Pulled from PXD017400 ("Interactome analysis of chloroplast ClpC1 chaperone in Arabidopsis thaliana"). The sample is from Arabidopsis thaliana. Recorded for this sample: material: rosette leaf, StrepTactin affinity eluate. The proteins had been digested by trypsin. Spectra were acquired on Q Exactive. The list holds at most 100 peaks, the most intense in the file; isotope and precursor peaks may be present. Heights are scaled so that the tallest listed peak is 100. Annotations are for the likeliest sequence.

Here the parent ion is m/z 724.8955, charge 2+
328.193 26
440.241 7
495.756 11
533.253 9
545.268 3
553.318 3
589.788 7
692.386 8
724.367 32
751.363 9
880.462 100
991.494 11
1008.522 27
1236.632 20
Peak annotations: 440.241: y(3); 495.756: y(8)-H2O++; 553.318: y(4); 880.462: y(7); 991.494: y(8)-NH3; 1008.522: y(8); 1236.632: y(10)
Best hit: VLDIQPTEIHQR
Confidence: almost certain
Alternative assignments: none found
Mods: none | Monoisotopic mass: 1447.7783 Da | Precursor error: -1.3 ppm | Intensity explained: 66% | Cleavages seen: 5 of 11